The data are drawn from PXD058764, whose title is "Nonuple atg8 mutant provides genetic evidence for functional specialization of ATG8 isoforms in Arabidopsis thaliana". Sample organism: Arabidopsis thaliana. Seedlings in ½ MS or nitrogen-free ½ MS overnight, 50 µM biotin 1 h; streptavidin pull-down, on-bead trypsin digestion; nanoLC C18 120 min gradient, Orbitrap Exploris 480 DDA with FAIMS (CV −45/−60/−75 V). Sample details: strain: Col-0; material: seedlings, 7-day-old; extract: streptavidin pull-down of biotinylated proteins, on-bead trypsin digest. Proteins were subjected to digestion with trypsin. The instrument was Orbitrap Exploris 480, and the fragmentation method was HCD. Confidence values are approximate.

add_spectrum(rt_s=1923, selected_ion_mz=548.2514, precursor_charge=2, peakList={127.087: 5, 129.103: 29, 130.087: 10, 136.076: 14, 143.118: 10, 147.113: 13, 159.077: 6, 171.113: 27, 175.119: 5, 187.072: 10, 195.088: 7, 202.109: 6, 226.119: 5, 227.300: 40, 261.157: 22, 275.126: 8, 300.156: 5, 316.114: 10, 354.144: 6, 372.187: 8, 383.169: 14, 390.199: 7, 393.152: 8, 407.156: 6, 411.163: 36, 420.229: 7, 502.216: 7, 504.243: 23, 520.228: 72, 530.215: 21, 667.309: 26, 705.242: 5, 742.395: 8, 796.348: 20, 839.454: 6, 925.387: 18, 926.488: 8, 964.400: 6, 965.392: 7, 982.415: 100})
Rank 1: IGEEYNENK, probability 99%
Elemental formula: C46H70N12O19; Theoretical neutral mass: 1094.4880 Da; Precursor error: +0.2 ppm; Matched intensity: 58%; Residues whose order the peaks leave open: none
Ions assigned: 129.10 y1-H2O, 130.09 y1-NH3, 136.08 imm(Y), 143.12 a2, 147.11 y1, 159.08 int(GE-CO), 171.11 b2, 187.07 int(GE), 261.16 y2, 300.16 b3, 316.11 int(GEE), 372.19 y3-H2O, 390.20 y3, 407.16 int(EYN), 504.24 y4, 667.31 y5, 796.35 y6, 925.39 y7, 964.40 y8-H2O, 965.39 y8-NH3, 982.42 y8